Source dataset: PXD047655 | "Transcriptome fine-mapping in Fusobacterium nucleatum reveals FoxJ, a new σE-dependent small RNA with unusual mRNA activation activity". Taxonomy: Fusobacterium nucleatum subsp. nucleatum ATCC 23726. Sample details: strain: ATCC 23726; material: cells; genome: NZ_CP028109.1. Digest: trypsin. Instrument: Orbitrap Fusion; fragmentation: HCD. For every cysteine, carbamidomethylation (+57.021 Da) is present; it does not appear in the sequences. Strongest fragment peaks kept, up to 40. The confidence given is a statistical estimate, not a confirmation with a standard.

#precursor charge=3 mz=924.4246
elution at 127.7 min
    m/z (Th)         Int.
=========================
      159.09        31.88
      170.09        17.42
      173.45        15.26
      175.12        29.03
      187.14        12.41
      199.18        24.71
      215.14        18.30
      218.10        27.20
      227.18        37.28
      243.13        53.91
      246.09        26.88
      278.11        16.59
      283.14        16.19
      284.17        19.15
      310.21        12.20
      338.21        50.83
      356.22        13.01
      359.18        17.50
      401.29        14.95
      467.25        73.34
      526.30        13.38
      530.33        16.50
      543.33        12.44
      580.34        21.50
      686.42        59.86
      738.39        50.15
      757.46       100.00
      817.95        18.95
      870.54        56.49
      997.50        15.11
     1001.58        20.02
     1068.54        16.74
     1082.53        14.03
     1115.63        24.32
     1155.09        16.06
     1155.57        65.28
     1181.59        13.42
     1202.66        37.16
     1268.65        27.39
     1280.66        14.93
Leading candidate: YNCTMQLGGDDQWSNMIAGVELLR
Est. probability: 90%
Mods: only the fixed ones
Chemical formula: C117H183N33O39S3
Mass error: +0.2 ppm
Matched intensity: 43%
Cleavages seen: 10 of 23
Neutral mass: 2770.252 Da
Stretches of unproven order: Y1-N2, C3-W13, G19-V20
Fragment annotation:
  175.12 y(1)
  401.29 y(3)
  530.33 y(4)
  686.42 y(6)
  757.46 y(7)
  870.54 y(8)
  1001.58 y(9)
  1115.63 y(10)
  1202.66 y(11)
  278.11 b(2)
  338.21 internal ELL-H2O
  356.22 internal ELL
  359.18 internal NMI
  159.09 W immonium